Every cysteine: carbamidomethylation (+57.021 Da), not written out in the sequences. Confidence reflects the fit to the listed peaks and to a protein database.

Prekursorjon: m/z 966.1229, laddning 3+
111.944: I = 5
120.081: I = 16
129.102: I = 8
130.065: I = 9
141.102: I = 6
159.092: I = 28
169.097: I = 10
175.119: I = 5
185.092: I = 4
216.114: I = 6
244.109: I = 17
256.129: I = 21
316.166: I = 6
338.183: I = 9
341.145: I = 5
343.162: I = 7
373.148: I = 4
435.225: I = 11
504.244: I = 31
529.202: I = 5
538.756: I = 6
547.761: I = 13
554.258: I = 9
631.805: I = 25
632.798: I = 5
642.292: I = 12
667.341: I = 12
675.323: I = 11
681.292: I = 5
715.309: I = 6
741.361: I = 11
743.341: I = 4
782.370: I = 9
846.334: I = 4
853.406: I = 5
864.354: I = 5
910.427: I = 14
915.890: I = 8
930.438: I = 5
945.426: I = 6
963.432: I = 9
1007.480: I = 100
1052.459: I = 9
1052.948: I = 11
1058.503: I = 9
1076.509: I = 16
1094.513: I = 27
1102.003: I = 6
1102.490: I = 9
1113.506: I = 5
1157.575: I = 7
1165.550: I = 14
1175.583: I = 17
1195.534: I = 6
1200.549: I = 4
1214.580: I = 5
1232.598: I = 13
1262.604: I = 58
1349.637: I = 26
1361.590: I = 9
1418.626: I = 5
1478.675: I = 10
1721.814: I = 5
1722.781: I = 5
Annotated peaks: y1 175.119, y2 338.183, y4 554.258, y5 667.341, y6 782.370, y7 853.406, y8 910.427, y9 1007.480, y9(2+) 504.244, y10 1094.513, y10(2+) 547.761, y11 1165.550, y12 1262.604, y12(2+) 631.805, y13 1349.637, y13(2+) 675.323, y14 1478.675, b4 435.225, b8 864.354, b9 963.432, b10 1076.509, b11 1175.583, b12 1232.598, y10-H2O(2+) 538.756, b2-H2O 169.097, b3-H2O 316.166, b10-H2O 1058.503, b11-H2O 1157.575, b12-H2O 1214.580, internal-SP 185.092, internal-GW-CO 216.114, internal-GW 244.109, internal-SPA 256.129, internal-PGAD 341.145, internal-SPAS 343.162, internal-PDGCVL 642.292, F immonium 120.081, W immonium 159.092
Interpretation: VSFTPDGCVLVGWESPASPGADISEYR (prob. 99%)
Monoisotopic mass: 2895.3385 Da; Precursor error: +2.9 ppm; Protein match: Fibronectin type III domain-containing protein 3B (Fndc3b, Q6NWW9); Protein positions: 778-804; Organism: Mus musculus; Stretches of unproven order: V1-T4, P5-C8, S24-E25

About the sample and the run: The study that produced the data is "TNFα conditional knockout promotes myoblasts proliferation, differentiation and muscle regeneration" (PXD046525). Sample: Mus musculus. Sample conditions: material: primary myoblasts; genotype: floxed control (Tnf flox); time: 2 days differentiation; extract: nuclear protein fraction. Cleavage enzyme: trypsin. Fragmentation by HCD; spectra measured on Orbitrap Exploris 480.